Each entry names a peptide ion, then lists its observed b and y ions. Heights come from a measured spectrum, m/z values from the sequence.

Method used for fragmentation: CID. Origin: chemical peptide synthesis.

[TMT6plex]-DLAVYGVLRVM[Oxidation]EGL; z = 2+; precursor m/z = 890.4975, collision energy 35
345.197(75) [b1] 458.281(50) [b2] 529.318(75) [b3] 608.866(25) [b9(2+)] 628.387(75) [b4] 658.400(25) [b10(2+)] 731.918(25) [b11(2+)] 791.450(50) [b5]
796.439(75) [b12(2+)] 824.950(100) [b13(2+)] 833.455(75) [y7] 848.472(50) [b6] 947.540(25) [b7] 989.545(25) [y9] 1152.608(50) [y10] 1251.677(25) [y11]
1435.798(25) [y13]

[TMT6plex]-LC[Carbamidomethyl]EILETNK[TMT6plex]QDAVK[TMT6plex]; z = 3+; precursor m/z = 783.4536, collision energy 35
343.254(9) [b1] 376.276(22) [y1] 475.344(8) [y2] 503.285(6) [b2] 546.381(65) [y3] 573.866(11) [y6(2+)] 630.887(11) [y7(2+)] 632.328(21) [b3]
661.408(11) [y4] 681.411(41) [y8(2+)] 745.412(27) [b4] 789.467(4) [y5] 802.475(15) [y10(2+)] 844.476(19) [b10(2+)] 858.496(28) [b5] 901.990(100) [b11(2+)]
923.538(10) [y12(2+)] 937.508(25) [b12(2+)] 987.043(25) [b13(2+)] 987.538(28) [b6] 1003.553(29) [y13(2+)] 1088.586(13) [b7] 1146.725(1) [y6] 1202.629(4) [b8]
1260.768(2) [y7] 1361.815(2) [y8] 1490.858(2) [y9] 1559.887(1) [b9] 1802.972(2) [b11]

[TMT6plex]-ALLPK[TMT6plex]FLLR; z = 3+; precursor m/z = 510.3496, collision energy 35
175.119(20) [y1] 288.203(3) [y2] 301.207(8) [b1] 401.287(3) [y3] 414.291(22) [b2] 453.310(6) [y5(2+)] 491.347(35) [b5(2+)] 501.837(43) [y6(2+)]
527.375(15) [b3] 548.355(3) [y4] 558.379(6) [y7(2+)] 564.881(41) [b6(2+)] 614.921(21) [y8(2+)] 621.423(100) [b7(2+)] 624.428(4) [b4] 677.965(47) [b8(2+)]
1002.666(4) [y6]

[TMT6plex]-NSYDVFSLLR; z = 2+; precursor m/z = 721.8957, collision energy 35
288.203(1) [y2] 344.213(8) [b1] 401.287(4) [y3] 431.245(8) [b2] 488.319(3) [y4] 594.308(8) [b3] 635.388(7) [y5] 709.335(100) [b4]
734.456(78) [y6] 808.404(20) [b5] 849.483(9) [y7] 955.472(9) [b6] 1012.546(9) [y8] 1042.504(9) [b7] 1099.578(12) [y9] 1155.588(13) [b8]
1268.672(18) [b9]

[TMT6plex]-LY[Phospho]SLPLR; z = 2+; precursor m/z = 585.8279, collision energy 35
175.119(18) [y1] 288.203(3) [y2] 343.254(14) [b1] 385.256(54) [y3] 414.704(1) [y6(2+)] 498.340(6) [y4] 673.316(14) [b3] 786.400(100) [b4]
828.402(16) [y6] 883.453(4) [b5] 996.537(62) [b6]

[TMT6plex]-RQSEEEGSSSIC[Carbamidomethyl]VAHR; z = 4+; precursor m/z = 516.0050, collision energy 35
175.119(9) [y1] 241.645(2) [y4(2+)] 257.669(2) [b2(2+)] 301.185(1) [b3(2+)] 310.492(2) [y8(3+)] 312.178(10) [y2] 321.661(14) [y5(2+)] 358.510(1) [y10(3+)]
365.706(3) [b4(2+)] 378.203(8) [y6(2+)] 383.215(32) [y3] 386.271(2) [b1] 401.524(3) [y11(3+)] 421.719(3) [y7(2+)] 430.227(10) [b5(2+)] 444.538(3) [y12(3+)]
465.235(4) [y8(2+)] 482.283(43) [y4] 487.553(10) [y13(3+)] 494.749(20) [b6(2+)] 508.751(3) [y9(2+)] 523.259(5) [b7(2+)] 537.261(4) [y10(2+)] 559.250(9) [y15(3+)]
566.775(12) [b8(2+)] 601.362(23) [b3] 610.291(18) [b9(2+)] 629.634(12) [b15(3+)] 642.314(58) [y5] 653.807(100) [b10(2+)] 666.304(16) [y12(2+)] 710.349(50) [b11(2+)]
755.398(3) [y6] 790.365(22) [b12(2+)] 839.899(4) [b13(2+)] 842.430(1) [y7] 875.417(8) [b14(2+)]

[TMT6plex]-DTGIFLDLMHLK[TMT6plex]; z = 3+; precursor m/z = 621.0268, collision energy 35
313.713(50) [y3(2+)] 345.197(3) [b1] 376.276(99) [y1] 379.233(8) [y4(2+)] 435.775(23) [y5(2+)] 446.245(1) [b2] 489.360(100) [y2] 493.289(6) [y6(2+)]
503.266(9) [b3] 549.831(3) [y7(2+)] 616.350(5) [b4] 626.419(29) [y3] 686.860(47) [b10(2+)] 708.418(2) [y10(2+)] 743.402(38) [b11(2+)] 757.459(24) [y4]
758.942(8) [y11(2+)] 763.419(24) [b5] 870.543(4) [y5] 876.503(6) [b6] 985.570(5) [y6] 991.530(71) [b7] 1104.614(24) [b8] 1235.654(40) [b9]

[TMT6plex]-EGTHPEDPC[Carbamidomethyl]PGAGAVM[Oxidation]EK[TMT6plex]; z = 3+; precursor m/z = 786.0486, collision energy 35
326.681(1) [y3(2+)] 327.674(4) [b4(2+)] 359.213(5) [b1] 376.276(27) [y1] 416.234(2) [b2] 440.722(17) [b6(2+)] 498.235(64) [b7(2+)] 504.273(3) [y8(2+)]
505.318(17) [y2] 517.282(7) [b3] 552.800(79) [y9(2+)] 626.777(24) [b9(2+)] 632.815(3) [y10(2+)] 652.354(34) [y3] 654.341(85) [b4] 681.341(51) [y11(2+)]
703.814(19) [b11(2+)] 738.855(15) [y12(2+)] 739.333(59) [b12(2+)] 751.422(29) [y4] 767.843(20) [b13(2+)] 803.376(28) [y13(2+)] 822.459(11) [y5] 851.903(21) [y14(2+)]
852.896(100) [b15(2+)] 879.481(25) [y6] 880.436(45) [b6] 920.432(29) [y15(2+)] 926.414(5) [b16(2+)] 950.518(10) [y7] 990.935(3) [b17(2+)] 995.463(62) [b7]
999.467(4) [y17(2+)] 1007.539(12) [y8] 1092.516(3) [b8] 1104.592(25) [y9] 1252.547(7) [b9] 1361.675(4) [y11] 1476.702(3) [y12] 1477.658(2) [b12]

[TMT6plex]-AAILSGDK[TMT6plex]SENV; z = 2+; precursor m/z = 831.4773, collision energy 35
301.207(12) [b1] 372.244(21) [b2] 485.328(32) [b3] 489.259(1) [y7(2+)] 598.413(21) [b4] 607.879(9) [b8(2+)] 645.859(4) [y10(2+)] 651.395(9) [b9(2+)]
681.377(4) [y11(2+)] 685.445(17) [b5] 715.916(44) [b10(2+)] 742.466(21) [b6] 772.938(100) [b11(2+)] 805.462(45) [y5] 857.493(37) [b7] 920.489(4) [y6]
977.510(15) [y7] 1064.542(31) [y8] 1177.626(23) [y9] 1290.710(9) [y10] 1361.747(9) [y11]

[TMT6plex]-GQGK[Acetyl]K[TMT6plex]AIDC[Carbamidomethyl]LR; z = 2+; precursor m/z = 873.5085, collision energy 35
287.192(1) [b1] 288.203(1) [y2] 415.250(5) [b2] 448.234(85) [y3] 472.272(4) [b3] 500.321(5) [b5(2+)] 535.840(5) [b6(2+)] 552.823(2) [y7(2+)]
563.261(9) [y4] 592.382(5) [b7(2+)] 637.876(3) [y8(2+)] 642.377(8) [b4] 649.895(35) [b8(2+)] 666.387(7) [y9(2+)] 676.345(4) [y5] 729.911(6) [b9(2+)]
730.416(14) [y10(2+)] 747.382(13) [y6] 786.453(22) [b10(2+)] 999.635(12) [b5] 1070.672(9) [b6] 1104.640(7) [y7] 1183.756(12) [b7] 1274.745(2) [y8]
1298.783(100) [b8] 1331.767(5) [y9] 1458.814(3) [b9] 1459.825(3) [y10] 1571.898(11) [b10]